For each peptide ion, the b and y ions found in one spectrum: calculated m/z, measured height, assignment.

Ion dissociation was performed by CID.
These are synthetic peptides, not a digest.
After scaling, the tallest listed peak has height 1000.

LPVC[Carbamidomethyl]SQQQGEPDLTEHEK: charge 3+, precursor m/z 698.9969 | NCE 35
(211.144 20) = b2,
(276.155 10) = y2,
(310.213 40) = b3,
(378.698 30) = y6 2+,
(413.214 80) = y3,
(436.211 10) = y7 2+,
(470.243 80) = b4,
(484.738 670) = y8 2+,
(542.257 50) = y4,
(549.259 30) = y9 2+,
(557.275 40) = b5,
(577.770 80) = y10 2+,
(641.799 80) = y11 2+,
(643.305 170) = y5,
(685.334 110) = b6,
(756.389 120) = y6,
(769.858 10) = y13 2+,
(813.392 230) = b7,
(871.416 80) = y7,
(893.389 150) = y15 2+,
(910.418 60) = b16 2+,
(941.451 150) = b8,
(942.923 140) = y16 2+,
(968.468 1000) = y8,
(974.939 50) = b17 2+,
(991.450 70) = y17 2+,
(998.472 100) = b9,
(1097.511 40) = y9,
(1127.515 250) = b10,
(1154.532 150) = y10

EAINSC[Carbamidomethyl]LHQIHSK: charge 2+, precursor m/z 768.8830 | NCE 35
(234.145 177) = y2,
(371.204 412) = y3,
(484.288 412) = y4,
(555.280 118) = y9 2+,
(612.346 1000) = y5,
(652.314 471) = b11 2+,
(668.843 529) = y11 2+,
(675.277 59) = b6,
(695.830 706) = b12 2+,
(704.362 647) = y12 2+,
(749.405 647) = y6,
(788.361 118) = b7,
(862.489 294) = y7,
(925.420 471) = b8,
(1022.520 412) = y8,
(1053.478 471) = b9,
(1109.552 353) = y9,
(1166.562 765) = b10,
(1223.595 294) = y10,
(1303.621 235) = b11

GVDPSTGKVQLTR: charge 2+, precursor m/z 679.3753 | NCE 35
(389.251 10) = y3,
(451.775 20) = y8 2+,
(495.291 30) = y9 2+,
(517.309 50) = y4,
(543.817 1000) = y10 2+,
(601.330 110) = y11 2+,
(616.378 60) = y5,
(744.473 20) = y6,
(801.494 70) = y7,
(841.441 10) = b9,
(902.542 30) = y8,
(989.574 20) = y9,
(1086.627 40) = y10

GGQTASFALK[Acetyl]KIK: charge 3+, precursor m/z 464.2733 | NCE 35
(243.109 60) = b3,
(260.197 20) = y2,
(336.244 20) = y5 2+,
(344.156 50) = b4,
(371.763 10) = y6 2+,
(445.297 70) = y7 2+,
(488.813 140) = y8 2+,
(524.332 300) = y9 2+,
(558.397 20) = y4,
(566.311 30) = b11 2+,
(574.856 1000) = y10 2+,
(622.854 20) = b12 2+,
(638.885 420) = y11 2+

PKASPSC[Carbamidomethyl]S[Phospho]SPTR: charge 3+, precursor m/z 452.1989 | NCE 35
(175.119 652) = y1,
(187.113 130) = y3 2+,
(226.155 87) = b2,
(230.629 43) = y4 2+,
(241.142 87) = b5 2+,
(276.167 261) = y2,
(284.658 130) = b6 2+,
(297.192 130) = b3,
(314.129 43) = y5 2+,
(364.673 478) = b7 2+,
(373.219 869) = y3,
(384.224 565) = b4,
(394.144 478) = y6 2+,
(437.660 304) = y7 2+,
(460.251 435) = y4,
(481.277 87) = b5,
(486.186 1000) = y8 2+,
(491.689 43) = b9 2+,
(529.702 348) = y9 2+,
(565.221 174) = y10 2+,
(568.309 217) = b6,
(590.739 43) = b11 2+,
(627.250 261) = y5,
(629.268 261) = y11 2+,
(728.340 43) = b7,
(787.280 87) = y6

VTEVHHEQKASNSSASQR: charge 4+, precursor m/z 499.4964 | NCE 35
(201.123 50) = b2,
(231.127 10) = y4 2+,
(303.178 10) = y2,
(390.210 130) = y3,
(461.247 160) = y4,
(477.231 170) = y13 3+,
(480.730 10) = b8 2+,
(483.236 20) = b13 3+,
(512.246 30) = b14 3+,
(518.263 20) = y10 2+,
(522.917 70) = y14 3+,
(535.925 40) = b15 3+,
(548.279 70) = y5,
(555.940 110) = y15 3+,
(580.296 10) = b10 2+,
(582.292 10) = y11 2+,
(598.954 910) = y16 3+,
(623.812 20) = b11 2+,
(632.637 1000) = y17 3+,
(635.311 20) = y6,
(646.813 20) = y12 2+,
(680.834 30) = b12 2+,
(715.343 50) = y13 2+,
(724.350 30) = b13 2+,
(767.866 20) = b14 2+

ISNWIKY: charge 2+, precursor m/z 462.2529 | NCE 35
(182.081 900) = y1,
(201.123 70) = b2,
(310.176 30) = y2,
(315.166 10) = b3,
(362.195 60) = y5 2+,
(371.716 200) = b6 2+,
(405.711 10) = y6 2+,
(614.330 30) = b5,
(723.382 300) = y5,
(742.425 1000) = b6

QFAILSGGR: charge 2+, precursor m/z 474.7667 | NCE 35
(276.134 100) = b2,
(289.162 190) = y3,
(301.685 20) = y6 2+,
(337.203 20) = y7 2+,
(347.171 60) = b3,
(376.194 520) = y4,
(410.737 10) = y8 2+,
(460.255 70) = b4,
(489.278 1000) = y5,
(573.340 40) = b5,
(602.362 120) = y6,
(660.372 20) = b6,
(673.399 190) = y7

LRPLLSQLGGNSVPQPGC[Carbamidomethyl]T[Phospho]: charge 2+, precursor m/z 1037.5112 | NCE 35
(360.062 20) = y2,
(417.084 20) = y3,
(480.329 20) = b4,
(514.137 420) = y4,
(593.413 40) = b5,
(618.857 20) = b12 2+,
(642.195 60) = y5,
(668.391 10) = b13 2+,
(680.445 20) = b6,
(739.248 670) = y6,
(780.946 40) = b15 2+,
(808.504 100) = b7,
(829.473 30) = b16 2+,
(838.316 60) = y7,
(921.588 120) = b8,
(925.349 40) = y8,
(937.999 90) = b18 2+,
(978.609 70) = b9,
(980.969 60) = y18 2+,
(1096.413 10) = y10,
(1149.674 50) = b11,
(1153.434 20) = y11,
(1236.706 30) = b12,
(1266.518 20) = y12,
(1335.774 1000) = b13,
(1394.577 20) = y13,
(1432.827 20) = b14,
(1481.609 20) = y14,
(1560.886 370) = b15,
(1804.830 30) = y17